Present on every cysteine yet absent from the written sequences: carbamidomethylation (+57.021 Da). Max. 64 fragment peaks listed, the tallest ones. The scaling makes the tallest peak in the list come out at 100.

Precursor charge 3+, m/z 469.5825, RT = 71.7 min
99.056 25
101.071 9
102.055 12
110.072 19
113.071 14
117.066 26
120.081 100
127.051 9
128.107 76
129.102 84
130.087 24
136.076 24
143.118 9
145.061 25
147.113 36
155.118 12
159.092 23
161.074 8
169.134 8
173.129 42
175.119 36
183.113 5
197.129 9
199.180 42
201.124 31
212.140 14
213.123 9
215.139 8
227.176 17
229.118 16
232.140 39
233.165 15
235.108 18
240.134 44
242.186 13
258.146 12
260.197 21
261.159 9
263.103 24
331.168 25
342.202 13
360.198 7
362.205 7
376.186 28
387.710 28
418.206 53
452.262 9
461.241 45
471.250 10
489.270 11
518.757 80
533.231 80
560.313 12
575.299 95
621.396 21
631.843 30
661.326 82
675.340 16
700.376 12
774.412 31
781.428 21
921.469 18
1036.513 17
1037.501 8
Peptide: GSLLDFLKDGEGR
Estimated probability: 0.99
Calculated mass: 1405.7201 Da | Explained intensity: 68% | Bonds covered: 10 of 12 | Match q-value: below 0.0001 | Neutral mass: 1405.726 Da | Stretches of unproven order: G1-S2, G10-E11
Matched peaks:
102.055 → imm. E
117.066 → a2
120.081 → imm. F
127.051 → b2-H2O
145.061 → b2
173.129 → internal SL-CO
175.119 → y1
183.113 → internal SL-H2O
199.180 → internal LL-CO
201.124 → internal SL
227.176 → internal LL
229.118 → internal LD
232.140 → y2
233.165 → internal FL-CO
235.108 → internal DF-CO
240.134 → b3-H2O
242.186 → internal LK
258.146 → b3
261.159 → internal FL
263.103 → internal DF
331.168 → y6++
342.202 → internal LLD
376.186 → internal LDF
387.710 → y7++
418.206 → y4
461.241 → y8++
489.270 → internal LLDF
518.757 → y9++
533.231 → y5
575.299 → y10++
631.843 → y11++
661.326 → y6
774.412 → y7
921.469 → y8
1036.513 → y9

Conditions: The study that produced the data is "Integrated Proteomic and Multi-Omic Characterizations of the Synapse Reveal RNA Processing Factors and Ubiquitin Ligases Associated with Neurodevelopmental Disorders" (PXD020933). Species listed for the study: Homo sapiens and Mus musculus. Recorded for this sample: strain: hiPSC-derived induced neurons; material: induced neurons; time: 3 weeks; extract: postsynaptic density fraction. Cleavage enzyme: trypsin. Instrument: Q Exactive; fragmentation: HCD.